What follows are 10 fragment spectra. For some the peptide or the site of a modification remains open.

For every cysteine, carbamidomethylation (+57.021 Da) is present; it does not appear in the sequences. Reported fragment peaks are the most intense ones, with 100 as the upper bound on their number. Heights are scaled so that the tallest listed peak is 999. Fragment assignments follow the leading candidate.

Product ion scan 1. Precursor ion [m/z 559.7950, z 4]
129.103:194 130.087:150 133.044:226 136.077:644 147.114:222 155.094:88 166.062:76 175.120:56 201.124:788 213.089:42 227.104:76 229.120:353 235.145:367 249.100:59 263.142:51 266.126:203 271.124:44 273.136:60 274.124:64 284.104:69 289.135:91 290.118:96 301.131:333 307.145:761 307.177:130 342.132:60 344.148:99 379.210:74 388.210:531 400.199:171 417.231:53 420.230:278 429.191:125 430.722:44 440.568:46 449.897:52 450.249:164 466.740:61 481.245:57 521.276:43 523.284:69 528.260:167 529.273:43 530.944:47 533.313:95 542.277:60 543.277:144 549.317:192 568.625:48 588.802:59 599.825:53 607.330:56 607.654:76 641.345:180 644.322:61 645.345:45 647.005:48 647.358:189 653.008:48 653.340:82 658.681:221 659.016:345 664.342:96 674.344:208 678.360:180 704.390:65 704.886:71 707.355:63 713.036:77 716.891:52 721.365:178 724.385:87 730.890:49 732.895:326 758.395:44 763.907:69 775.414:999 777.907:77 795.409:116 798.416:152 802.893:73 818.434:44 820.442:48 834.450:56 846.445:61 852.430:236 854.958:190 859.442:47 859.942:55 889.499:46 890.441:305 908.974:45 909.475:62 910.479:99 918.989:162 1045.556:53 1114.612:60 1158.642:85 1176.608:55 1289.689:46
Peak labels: 129.103 -> y1-H2O+ | 130.087 -> y1-NH3+ | 133.044 -> immonium C(cam) | 136.077 -> immonium Y | 147.114 -> y1+ | 235.145 -> a2+ | 263.142 -> b2+ | 266.126 -> int(HQ) | 273.136 -> int(YH-CO) | 274.124 -> int(LC) | 289.135 -> y2-H2O+ | 290.118 -> y2-NH3+ | 301.131 -> int(YH) | 307.145 -> y2+ | 379.210 -> int(HQL) | 400.199 -> b3+ | 420.230 -> y3+ | 429.191 -> int(YHQ) | 449.897 -> b11+++ | 528.260 -> b4+ | 533.313 -> y4+ | 542.277 -> int(YHQL) | 568.625 -> b14+++ | 641.345 -> b5+ | 647.358 -> y5+ | 658.681 -> y16+++ | 659.016 -> y16+++ iso1 | 674.344 -> b11++ | 704.390 -> y11++ | 704.886 -> y11++ iso1 | 713.036 -> y17+++ | 724.385 -> y12-NH3++ | 730.890 -> b12++ | 732.895 -> y12++ | 758.395 -> y6-H2O+ | 795.409 -> b13++ | 798.416 -> y13++ | 846.445 -> y14-NH3++ | 852.430 -> b14++ | 854.958 -> y14++ | 908.974 -> b15++ | 909.475 -> b15++ iso1 | 910.479 -> y15-NH3++ | 918.989 -> y15++
Putative peptide: VYHQLMGHRPQLENLLCK [99%]

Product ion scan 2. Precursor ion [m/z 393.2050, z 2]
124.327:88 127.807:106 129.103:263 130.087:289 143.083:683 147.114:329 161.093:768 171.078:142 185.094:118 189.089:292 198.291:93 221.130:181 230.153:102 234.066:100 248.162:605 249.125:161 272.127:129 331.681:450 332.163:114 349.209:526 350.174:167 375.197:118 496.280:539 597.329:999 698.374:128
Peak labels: 129.103 -> y1-H2O+ | 130.087 -> y1-NH3+ | 147.114 -> y1+ | 161.093 -> a2+ | 171.078 -> b2-H2O+ | 189.089 -> b2+ | 221.130 -> int(TF-CO) | 230.153 -> y2-H2O+ | 248.162 -> y2+ | 249.125 -> int(TF) | 272.127 -> b3-H2O+ | 332.163 -> int(TTF-H2O) | 349.209 -> y3+ | 350.174 -> int(TTF) | 496.280 -> y4+ | 597.329 -> y5+ | 698.374 -> y6+
Putative peptide: STTFTTK [99%]

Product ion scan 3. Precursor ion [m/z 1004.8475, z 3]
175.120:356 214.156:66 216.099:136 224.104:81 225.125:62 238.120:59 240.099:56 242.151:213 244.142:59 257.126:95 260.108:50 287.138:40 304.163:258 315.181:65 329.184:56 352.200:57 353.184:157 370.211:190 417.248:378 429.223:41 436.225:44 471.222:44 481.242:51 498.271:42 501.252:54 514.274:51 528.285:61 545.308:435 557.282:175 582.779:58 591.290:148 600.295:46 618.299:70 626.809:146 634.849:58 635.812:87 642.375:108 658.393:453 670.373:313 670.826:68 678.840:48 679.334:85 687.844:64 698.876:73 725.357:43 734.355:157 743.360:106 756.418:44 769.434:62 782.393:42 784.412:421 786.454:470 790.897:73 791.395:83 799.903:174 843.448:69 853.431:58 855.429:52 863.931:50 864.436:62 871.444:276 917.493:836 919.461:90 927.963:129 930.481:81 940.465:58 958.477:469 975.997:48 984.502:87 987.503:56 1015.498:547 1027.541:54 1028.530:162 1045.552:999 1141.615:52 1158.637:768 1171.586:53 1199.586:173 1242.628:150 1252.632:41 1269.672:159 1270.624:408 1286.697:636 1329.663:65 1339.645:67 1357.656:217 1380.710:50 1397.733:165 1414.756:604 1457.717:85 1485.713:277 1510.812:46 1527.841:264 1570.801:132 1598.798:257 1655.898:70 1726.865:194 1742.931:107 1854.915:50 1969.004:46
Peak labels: 175.120 -> y1+ | 214.156 -> int(QL-CO) | 216.099 -> int(SQ) | 242.151 -> int(QL) | 244.142 -> b2+ | 257.126 -> int(QQ) | 260.108 -> int(QM) | 287.138 -> y2-NH3+ | 304.163 -> y2+ | 315.181 -> b3+ | 329.184 -> int(SQL) | 370.211 -> int(QLQ) | 417.248 -> y3+ | 429.223 -> b5+ | 436.225 -> b9++ | 471.222 -> int(PSASQ) | 498.271 -> int(QLQQ) | 501.252 -> int(QLQM) | 514.274 -> y8-H2O++ | 528.285 -> y4-NH3+ | 545.308 -> y4+ | 557.282 -> b6+ | 591.290 -> b13-H2O++ | 600.295 -> b13++ | 626.809 -> b14-H2O++ | 634.849 -> y10-H2O++ | 635.812 -> b14++ | 642.375 -> a7+ | 658.393 -> y5+ | 670.373 -> b7+ | 679.334 -> b15++ | 698.876 -> y11-H2O++ | 734.355 -> b16-H2O++ | 743.360 -> b16++ | 756.418 -> a8+ | 784.412 -> b8+ | 786.454 -> y6+ | 790.897 -> b17-H2O++ | 791.395 -> b17-NH3++ | 799.903 -> b17++ | 843.448 -> a9+ | 853.431 -> b9-H2O+ | 863.931 -> b18++ | 864.436 -> b18++ iso1 | 871.444 -> b9+ | 917.493 -> y7+ | 927.963 -> b19++ | 930.481 -> a10+ | 940.465 -> b10-H2O+ | 958.477 -> b10+ | 975.997 -> b20-NH3++ | 984.502 -> b20++ | 987.503 -> a11+ | 1015.498 -> b11+ | 1027.541 -> y8-H2O+ | 1028.530 -> y8-NH3+ | 1045.552 -> y8+ | 1141.615 -> y9-NH3+ | 1158.637 -> y9+ | 1171.586 -> a13+ | 1199.586 -> b13+ | 1242.628 -> a14+ | 1269.672 -> y10-NH3+ | 1270.624 -> b14+ | 1286.697 -> y10+ | 1329.663 -> a15+ | 1339.645 -> b15-H2O+ | 1357.656 -> b15+ | 1397.733 -> y11-NH3+ | 1414.756 -> y11+ | 1457.717 -> a16+ | 1485.713 -> b16+ | 1510.812 -> y12-NH3+ | 1527.841 -> y12+ | 1570.801 -> a17+ | 1598.798 -> b17+ | 1655.898 -> y13+ | 1726.865 -> b18+ | 1742.931 -> y14+ | 1854.915 -> b19+
Putative peptide: RSAGGQLNSSGPSASQLQQLQMQLQLER [99%]

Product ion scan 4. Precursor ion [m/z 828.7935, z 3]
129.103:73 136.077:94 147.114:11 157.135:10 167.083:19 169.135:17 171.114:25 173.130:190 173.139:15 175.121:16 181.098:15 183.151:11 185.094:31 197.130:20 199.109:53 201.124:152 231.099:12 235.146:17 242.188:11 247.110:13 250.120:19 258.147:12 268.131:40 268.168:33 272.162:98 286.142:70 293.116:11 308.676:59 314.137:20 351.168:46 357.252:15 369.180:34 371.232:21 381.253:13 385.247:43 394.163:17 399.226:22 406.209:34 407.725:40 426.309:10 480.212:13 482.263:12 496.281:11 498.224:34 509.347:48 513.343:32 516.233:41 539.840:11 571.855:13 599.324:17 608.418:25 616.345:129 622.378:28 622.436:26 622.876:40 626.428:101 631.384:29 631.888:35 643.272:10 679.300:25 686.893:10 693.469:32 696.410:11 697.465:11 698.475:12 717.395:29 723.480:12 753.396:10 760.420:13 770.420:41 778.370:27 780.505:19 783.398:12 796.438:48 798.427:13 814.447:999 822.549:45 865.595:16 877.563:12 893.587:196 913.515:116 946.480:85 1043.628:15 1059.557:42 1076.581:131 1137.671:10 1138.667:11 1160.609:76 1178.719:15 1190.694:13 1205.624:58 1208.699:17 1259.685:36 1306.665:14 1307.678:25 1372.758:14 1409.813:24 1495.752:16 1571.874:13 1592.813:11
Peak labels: 136.077 -> immonium Y | 167.083 -> int(PS-H2O) | 169.135 -> int(PV-CO) | 171.114 -> int(VA) | 173.130 -> a2+ | 175.121 -> y1+ | 181.098 -> int(PT-H2O) | 185.094 -> int(PS) | 197.130 -> int(PV) | 199.109 -> int(PT) | 201.124 -> b2+ | 231.099 -> int(TE) | 242.188 -> int(LK) | 258.147 -> int(ISG) | 268.131 -> int(PST-H2O) | 268.168 -> int(PVA) | 272.162 -> b3+ | 286.142 -> int(PST) | 293.116 -> int(EY) | 308.676 -> y6++ | 357.252 -> a4+ | 381.253 -> int(LPVA) | 385.247 -> b4+ | 394.163 -> int(TEY) | 399.226 -> int(TPIS) | 406.209 -> y4+ | 407.725 -> y8++ | 426.309 -> int(ALKL) | 496.281 -> int(PTPIS) | 513.343 -> b5+ | 516.233 -> int(PSTTE) | 599.324 -> y6-NH3+ | 608.418 -> b6-H2O+ | 616.345 -> y6+ | 626.428 -> b6+ | 631.384 -> b13-H2O++ | 631.888 -> b13-H2O++ iso1 | 679.300 -> int(PSTTEY) | 717.395 -> y7+ | 723.480 -> b7+ | 796.438 -> y8-H2O+ | 814.447 -> y8+ | 822.549 -> b8+ | 865.595 -> a9+ | 893.587 -> b9+ | 913.515 -> y9+ | 1059.557 -> y10-NH3+ | 1076.581 -> y10+ | 1178.719 -> b12+ | 1205.624 -> y11+ | 1306.665 -> y12+ | 1571.874 -> b15+
Putative peptide: TVALKLPVAPSTTEYVPTPISGSR [99%]

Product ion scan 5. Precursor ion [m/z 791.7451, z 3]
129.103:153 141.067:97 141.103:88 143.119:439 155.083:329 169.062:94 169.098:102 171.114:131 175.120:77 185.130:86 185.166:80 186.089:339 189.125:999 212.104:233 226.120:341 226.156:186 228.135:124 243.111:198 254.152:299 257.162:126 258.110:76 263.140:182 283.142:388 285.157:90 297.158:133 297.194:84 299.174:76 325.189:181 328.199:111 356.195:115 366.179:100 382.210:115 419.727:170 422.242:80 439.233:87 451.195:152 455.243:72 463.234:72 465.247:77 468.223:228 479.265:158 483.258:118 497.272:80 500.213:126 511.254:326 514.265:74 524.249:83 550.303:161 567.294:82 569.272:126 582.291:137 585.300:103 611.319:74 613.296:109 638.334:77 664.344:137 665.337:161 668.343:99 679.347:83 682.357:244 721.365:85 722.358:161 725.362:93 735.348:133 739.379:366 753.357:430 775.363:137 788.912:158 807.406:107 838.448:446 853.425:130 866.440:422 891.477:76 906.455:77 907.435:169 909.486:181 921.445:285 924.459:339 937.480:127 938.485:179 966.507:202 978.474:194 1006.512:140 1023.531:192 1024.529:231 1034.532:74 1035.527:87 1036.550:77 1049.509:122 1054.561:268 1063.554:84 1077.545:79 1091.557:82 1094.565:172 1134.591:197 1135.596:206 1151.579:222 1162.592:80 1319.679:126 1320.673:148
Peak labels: 169.062 -> b2-NH3+ | 171.114 -> y2-H2O+ | 186.089 -> b2+ | 189.125 -> y2+ | 226.120 -> int(AGP) | 228.135 -> int(LGG) | 243.111 -> int(GGGA) | 254.152 -> int(PGV) | 258.110 -> int(AGE) | 283.142 -> b3+ | 285.157 -> int(LGGG) | 297.158 -> int(AGPA) | 299.174 -> int(GAVA) | 325.189 -> int(VAGP) | 382.210 -> int(PGVAG) | 422.242 -> int(PAPGV) | 451.195 -> b5-NH3+ | 468.223 -> b5+ | 497.272 -> int(PNATL) | 511.254 -> int(PGVAGE) | 569.272 -> b6+ | 664.344 -> b7-H2O+ | 682.357 -> b7+ | 721.365 -> b8-H2O+ | 722.358 -> b8-NH3+ | 739.379 -> b8+ | 853.425 -> b10+ | 906.455 -> b11-H2O+ | 907.435 -> b11-NH3+ | 924.459 -> b11+ | 1023.531 -> b12+ | 1024.529 -> b12+ iso1 | 1036.550 -> y13-H2O+ | 1054.561 -> y13+ | 1077.545 -> b13-NH3+ | 1094.565 -> b13+ | 1151.579 -> b14+ | 1319.679 -> b16+ | 1320.673 -> b16+ iso1
Putative peptide: ANPNATLGGGAVAGPAPGVAGEAGGGIAV [90%]

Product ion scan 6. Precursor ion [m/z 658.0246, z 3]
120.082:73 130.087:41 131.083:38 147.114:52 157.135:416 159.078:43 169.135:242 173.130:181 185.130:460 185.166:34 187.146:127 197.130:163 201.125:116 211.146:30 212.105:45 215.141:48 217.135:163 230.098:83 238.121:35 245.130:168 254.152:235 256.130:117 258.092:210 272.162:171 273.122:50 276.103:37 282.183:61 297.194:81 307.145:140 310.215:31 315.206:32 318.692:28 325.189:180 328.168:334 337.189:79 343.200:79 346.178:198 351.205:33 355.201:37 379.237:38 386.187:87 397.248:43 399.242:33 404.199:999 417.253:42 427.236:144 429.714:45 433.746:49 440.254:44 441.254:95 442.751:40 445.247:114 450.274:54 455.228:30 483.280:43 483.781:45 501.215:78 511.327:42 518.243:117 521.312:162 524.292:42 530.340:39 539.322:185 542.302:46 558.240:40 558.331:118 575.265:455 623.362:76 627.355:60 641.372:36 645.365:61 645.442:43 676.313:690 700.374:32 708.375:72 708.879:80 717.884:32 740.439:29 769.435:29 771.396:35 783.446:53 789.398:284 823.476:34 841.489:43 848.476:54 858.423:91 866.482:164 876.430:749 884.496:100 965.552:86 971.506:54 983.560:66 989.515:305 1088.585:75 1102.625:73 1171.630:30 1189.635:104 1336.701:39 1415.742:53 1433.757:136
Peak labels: 120.082 -> immonium F | 130.087 -> y1-NH3+ | 131.083 -> int(AS-CO) | 147.114 -> y1+ | 157.135 -> a2+ | 159.078 -> int(AS) | 169.135 -> int(PV-CO) | 173.130 -> int(TV-CO) | 185.130 -> b2+ | 187.146 -> int(LT-CO) | 197.130 -> int(PV) | 201.125 -> int(TV) | 212.105 -> int(NP) | 215.141 -> int(LT) | 217.135 -> int(PF-CO) | 230.098 -> int(PC-CO) | 238.121 -> int(SAP-H2O) | 245.130 -> int(PF) | 254.152 -> b3-H2O+ | 256.130 -> int(SAP) | 258.092 -> int(PC) | 272.162 -> b3+ | 273.122 -> int(TGN) | 307.145 -> y2+ | 315.206 -> a4+ | 325.189 -> b4-H2O+ | 328.168 -> int(PFT-H2O) | 343.200 -> b4+ | 346.178 -> int(PFT) | 355.201 -> int(SAPV) | 386.187 -> y3-H2O+ | 404.199 -> y3+ | 429.714 -> y8-H2O++ | 440.254 -> b5+ | 441.254 -> int(PVPF) | 445.247 -> int(VPFT) | 501.215 -> y4-NH3+ | 511.327 -> a6+ | 518.243 -> y4+ | 521.312 -> b6-H2O+ | 539.322 -> b6+ | 542.302 -> int(PVPFT) | 558.240 -> y5-NH3+ | 558.331 -> int(PFTVL) | 575.265 -> y5+ | 641.372 -> int(PVPFTV) | 645.365 -> int(PFTVLS) | 676.313 -> y6+ | 708.375 -> y13-H2O++ | 708.879 -> y13-H2O++ iso1 | 783.446 -> b8+ | 789.398 -> y7+ | 858.423 -> y8-H2O+ | 866.482 -> b9-H2O+ | 876.430 -> y8+ | 884.496 -> b9+ | 965.552 -> b10-H2O+ | 971.506 -> y9-H2O+ | 983.560 -> b10+ | 989.515 -> y9+ | 1088.585 -> y10+ | 1171.630 -> y11-H2O+ | 1189.635 -> y11+ | 1336.701 -> y12+ | 1415.742 -> y13-H2O+ | 1433.757 -> y13+
Putative peptide: LASAPVPFTVLSLTGNPCK [99%]

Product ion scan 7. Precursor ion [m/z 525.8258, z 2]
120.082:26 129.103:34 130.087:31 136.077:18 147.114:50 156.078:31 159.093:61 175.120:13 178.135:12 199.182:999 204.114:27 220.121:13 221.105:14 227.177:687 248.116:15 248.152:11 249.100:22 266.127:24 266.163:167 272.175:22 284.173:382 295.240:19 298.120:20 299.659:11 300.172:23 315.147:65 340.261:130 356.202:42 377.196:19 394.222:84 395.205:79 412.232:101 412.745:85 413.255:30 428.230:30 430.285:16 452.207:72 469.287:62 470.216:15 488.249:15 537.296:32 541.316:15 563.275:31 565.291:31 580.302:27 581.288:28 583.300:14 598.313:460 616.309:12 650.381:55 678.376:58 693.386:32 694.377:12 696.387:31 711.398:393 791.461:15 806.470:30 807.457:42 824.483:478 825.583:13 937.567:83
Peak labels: 129.103 -> y1-H2O+ | 130.087 -> y1-NH3+ | 147.114 -> y1+ | 159.093 -> immonium W | 199.182 -> a2+ | 227.177 -> b2+ | 266.127 -> int(QH) | 266.163 -> y2-H2O+ | 272.175 -> int(IW-CO) | 284.173 -> y2+ | 299.659 -> y4++ | 300.172 -> int(IW) | 315.147 -> int(WQ) | 340.261 -> b3+ | 356.202 -> y5++ | 394.222 -> y3-H2O+ | 395.205 -> y3-NH3+ | 412.232 -> y3+ | 412.745 -> y6++ | 413.255 -> int(LIW) | 428.230 -> int(IWQ) | 452.207 -> int(WQH) | 469.287 -> y7++ | 541.316 -> int(LIWQ) | 565.291 -> int(IWQH) | 580.302 -> y4-H2O+ | 581.288 -> y4-NH3+ | 598.313 -> y4+ | 694.377 -> y5-NH3+ | 711.398 -> y5+ | 807.457 -> y6-NH3+ | 824.483 -> y6+ | 937.567 -> y7+
Putative peptide: LLLIWQHK [99%]

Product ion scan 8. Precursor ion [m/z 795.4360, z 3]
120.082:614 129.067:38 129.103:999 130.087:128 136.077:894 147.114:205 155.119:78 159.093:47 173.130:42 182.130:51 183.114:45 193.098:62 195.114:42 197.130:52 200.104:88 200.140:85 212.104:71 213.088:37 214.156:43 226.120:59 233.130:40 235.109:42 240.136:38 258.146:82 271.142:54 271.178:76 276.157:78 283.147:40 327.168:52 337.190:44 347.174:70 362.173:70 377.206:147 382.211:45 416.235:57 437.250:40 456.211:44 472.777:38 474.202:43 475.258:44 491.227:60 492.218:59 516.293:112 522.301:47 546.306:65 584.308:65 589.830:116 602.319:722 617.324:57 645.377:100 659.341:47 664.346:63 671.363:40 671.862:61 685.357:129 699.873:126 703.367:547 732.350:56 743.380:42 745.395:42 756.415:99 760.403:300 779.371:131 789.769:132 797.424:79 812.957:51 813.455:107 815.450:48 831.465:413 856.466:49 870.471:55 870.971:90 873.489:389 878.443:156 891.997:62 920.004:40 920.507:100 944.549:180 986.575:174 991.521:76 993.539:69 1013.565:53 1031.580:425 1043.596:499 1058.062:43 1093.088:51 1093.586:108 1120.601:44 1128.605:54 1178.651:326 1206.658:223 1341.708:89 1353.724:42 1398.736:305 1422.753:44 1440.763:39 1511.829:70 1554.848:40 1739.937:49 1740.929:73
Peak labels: 120.082 -> immonium F | 129.103 -> y1-H2O+ | 130.087 -> y1-NH3+ | 136.077 -> immonium Y | 147.114 -> y1+ | 182.130 -> b2-H2O+ | 183.114 -> b2-NH3+ | 200.104 -> int(AQ) | 200.140 -> b2+ | 226.120 -> int(PQ) | 235.109 -> int(FS) | 258.146 -> y2-H2O+ | 271.142 -> int(AAQ) | 271.178 -> b3+ | 276.157 -> y2+ | 327.168 -> int(TPQ) | 347.174 -> int(AQF) | 362.173 -> int(FVD) | 377.206 -> y3+ | 382.211 -> b4-NH3+ | 416.235 -> y7++ | 437.250 -> b8++ | 456.211 -> int(PQTE) | 472.777 -> y8++ | 475.258 -> int(FVDL) | 516.293 -> y9++ | 522.301 -> b10++ | 546.306 -> b5+ | 584.308 -> y5-H2O+ | 589.830 -> y10++ | 602.319 -> y5+ | 645.377 -> b6+ | 671.363 -> y11++ | 671.862 -> y11++ iso1 | 685.357 -> y6-H2O+ | 699.873 -> y12++ | 703.367 -> y6+ | 743.380 -> b7-NH3+ | 756.415 -> y13++ | 760.403 -> b7+ | 789.769 -> prec-NH3+++ | 812.957 -> y14++ | 813.455 -> y7-H2O+ | 831.465 -> y7+ | 856.466 -> b8-NH3+ | 870.471 -> y15++ | 870.971 -> y15++ iso1 | 873.489 -> b8+ | 891.997 -> b16++ | 920.004 -> y16++ | 944.549 -> y8+ | 986.575 -> b9+ | 993.539 -> y17++ | 1013.565 -> y9-H2O+ | 1031.580 -> y9+ | 1043.596 -> b10+ | 1093.088 -> y19++ | 1093.586 -> y19++ iso1 | 1128.605 -> y20++ | 1178.651 -> y10+ | 1206.658 -> b11+ | 1341.708 -> y11+ | 1353.724 -> b12+ | 1398.736 -> y12+ | 1422.753 -> b13-H2O+ | 1440.763 -> b13+ | 1511.829 -> y13+ | 1739.937 -> y15+ | 1740.929 -> y15+ iso1
Putative peptide: KAAQFVDLLGYFSLKTPQTEK [99%]

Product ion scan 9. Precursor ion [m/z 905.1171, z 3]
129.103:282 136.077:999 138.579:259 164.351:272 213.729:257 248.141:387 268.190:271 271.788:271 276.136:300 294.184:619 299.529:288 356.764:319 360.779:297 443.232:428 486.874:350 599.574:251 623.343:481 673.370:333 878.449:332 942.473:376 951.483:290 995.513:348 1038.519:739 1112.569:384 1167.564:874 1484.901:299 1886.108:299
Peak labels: 129.103 -> y1-H2O+ | 136.077 -> immonium Y | 248.141 -> a2+ | 276.136 -> b2+ | 294.184 -> y2+ | 443.232 -> b4-NH3+ | 623.343 -> y5+ | 673.370 -> b6+ | 942.473 -> b9+ | 951.483 -> y8+ | 1038.519 -> y9+ | 1167.564 -> y10+
Putative peptide: QFLAVNPDGAVYGTIESDNVDTIFK [90%]

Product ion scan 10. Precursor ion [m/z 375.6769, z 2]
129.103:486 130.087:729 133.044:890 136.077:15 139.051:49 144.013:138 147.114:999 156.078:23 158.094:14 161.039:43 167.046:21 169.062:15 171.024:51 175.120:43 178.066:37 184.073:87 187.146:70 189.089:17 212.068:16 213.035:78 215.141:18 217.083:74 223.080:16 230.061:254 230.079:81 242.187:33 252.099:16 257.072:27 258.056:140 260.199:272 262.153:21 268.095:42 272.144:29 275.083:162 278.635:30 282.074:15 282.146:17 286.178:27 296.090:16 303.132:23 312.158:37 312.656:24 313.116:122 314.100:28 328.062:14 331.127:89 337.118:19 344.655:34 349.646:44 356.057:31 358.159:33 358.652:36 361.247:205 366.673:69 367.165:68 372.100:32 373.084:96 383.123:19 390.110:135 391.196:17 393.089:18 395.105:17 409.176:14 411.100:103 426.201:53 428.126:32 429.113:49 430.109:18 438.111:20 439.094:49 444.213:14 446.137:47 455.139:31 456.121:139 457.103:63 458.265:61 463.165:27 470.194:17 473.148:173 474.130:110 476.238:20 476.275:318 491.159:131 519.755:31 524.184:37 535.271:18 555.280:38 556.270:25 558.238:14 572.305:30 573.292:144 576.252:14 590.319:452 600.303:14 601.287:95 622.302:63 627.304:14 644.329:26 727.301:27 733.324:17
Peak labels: no assignments
Putative peptide: no reliable match

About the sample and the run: Digested with trypsin. Instrument: Orbitrap Exploris 480; fragmentation: HCD.